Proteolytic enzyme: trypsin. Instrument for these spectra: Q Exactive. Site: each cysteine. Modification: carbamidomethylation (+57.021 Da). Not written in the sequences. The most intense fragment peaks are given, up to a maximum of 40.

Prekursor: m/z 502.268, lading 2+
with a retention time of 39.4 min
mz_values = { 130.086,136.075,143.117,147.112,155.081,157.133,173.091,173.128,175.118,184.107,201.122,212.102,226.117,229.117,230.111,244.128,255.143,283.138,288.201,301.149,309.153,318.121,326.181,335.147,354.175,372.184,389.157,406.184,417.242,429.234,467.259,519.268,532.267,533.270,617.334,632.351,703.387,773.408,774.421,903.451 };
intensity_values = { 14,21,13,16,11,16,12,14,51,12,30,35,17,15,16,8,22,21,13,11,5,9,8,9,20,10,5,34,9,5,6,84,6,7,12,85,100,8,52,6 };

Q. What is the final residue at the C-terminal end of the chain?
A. Arginine, i.e. R.

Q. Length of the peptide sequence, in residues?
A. The peptide is 10 residues long.

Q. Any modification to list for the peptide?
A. Modifications to report: none.

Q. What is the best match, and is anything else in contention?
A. AGTAAILACR
Chance of being right: 90%
Runners-up: none in contention

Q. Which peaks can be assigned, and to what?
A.
y(1)	175.118
y(2)	335.147
y(3)	406.184
y(4)	519.268
y(5)	632.351
y(6)	703.387
y(7)	774.421
b(3)	230.111
b(4)	301.149
b(5)	372.184
y(2)-NH3	318.121
y(3)-NH3	389.157
y(8)-H2O(2+)	429.234
b(3)-H2O	212.102
b(4)-H2O	283.138
b(5)-H2O	354.175
b(6)-H2O	467.259
TA-H2O internal	155.081
TA internal	173.091
TAA-H2O internal	226.117
TAA internal	244.128

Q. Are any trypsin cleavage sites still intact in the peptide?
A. Zero.

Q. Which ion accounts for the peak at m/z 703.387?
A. m/z 703.387 is due to y(6), that is, the last 6 residues (AILACR), charge 1+.